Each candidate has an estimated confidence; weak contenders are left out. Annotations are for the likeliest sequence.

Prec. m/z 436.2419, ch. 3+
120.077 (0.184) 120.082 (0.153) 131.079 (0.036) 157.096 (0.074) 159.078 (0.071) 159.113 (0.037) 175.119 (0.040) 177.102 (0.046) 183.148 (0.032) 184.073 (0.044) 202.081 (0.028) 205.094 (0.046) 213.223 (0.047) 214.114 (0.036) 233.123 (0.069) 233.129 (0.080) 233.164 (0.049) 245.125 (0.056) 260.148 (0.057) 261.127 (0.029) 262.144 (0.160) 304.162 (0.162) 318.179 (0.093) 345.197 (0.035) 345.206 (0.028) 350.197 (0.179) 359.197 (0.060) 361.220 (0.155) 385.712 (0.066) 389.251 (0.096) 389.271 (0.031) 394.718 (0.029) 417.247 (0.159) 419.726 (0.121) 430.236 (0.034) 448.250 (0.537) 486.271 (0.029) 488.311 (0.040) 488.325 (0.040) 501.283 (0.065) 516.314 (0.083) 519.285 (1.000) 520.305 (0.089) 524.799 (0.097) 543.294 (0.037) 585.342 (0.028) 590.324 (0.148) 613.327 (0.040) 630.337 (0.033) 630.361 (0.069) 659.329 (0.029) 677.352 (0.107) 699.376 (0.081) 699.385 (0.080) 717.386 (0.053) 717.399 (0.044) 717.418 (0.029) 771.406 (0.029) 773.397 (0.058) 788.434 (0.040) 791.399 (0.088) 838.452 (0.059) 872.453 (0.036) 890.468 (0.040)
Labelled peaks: 175.119 -> y1; 262.144 -> y2; 361.220 -> y3; 448.250 -> y4; 519.285 -> y5; 260.148 -> y5 2+; 590.324 -> y6; 677.352 -> y7; 791.399 -> y8; 890.468 -> y9; 157.096 -> b2; 304.162 -> b3; 417.247 -> b4; 516.314 -> b5; 630.361 -> b6; 717.399 -> b7; 788.434 -> b8; 245.125 -> y2-NH3; 501.283 -> y5-H2O; 773.397 -> y8-H2O; 872.453 -> y9-H2O; 613.327 -> b6-NH3; 699.385 -> b7-H2O; 771.406 -> b8-NH3; 389.251 -> a4; 488.325 -> a5; 430.236 -> p-H2O 3+; 131.079 -> int. SA-CO; 159.078 -> int. SA; 177.102 -> int. GF-CO; 184.073 -> int. NS-H2O; 202.081 -> int. NS; 205.094 -> int. GF; 214.114 -> int. VN; 318.179 -> int. GFL; 120.082 -> imm(F)
Call: VGFLVNSAASVSR
ID confidence: 99%
Mods: none
Formula: C57H95N17O18
Monoisotopic mass: 1305.7041 Da
Mass error: -0.2 ppm
Matched intensity: 71%

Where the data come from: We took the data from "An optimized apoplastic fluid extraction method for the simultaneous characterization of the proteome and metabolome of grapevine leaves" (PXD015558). The biological material was derived from Vitis vinifera. The study optimises a vacuum-infiltration-centrifugation method to extract apoplastic fluid from grapevine leaves for simultaneous proteome and metabolome profiling. Two cultivars, Trincadeira and Regent, were sampled from clonal plants. Proteins were fractionated by 1D gel and digested in-gel. Conditions of this sample: material: leaf apoplastic fluid; extract: apoplastic proteins, methanol/ammonium acetate precipitated, in-gel trypsin digest. For digestion, trypsin was used. The instrument used was TripleTOF 6600.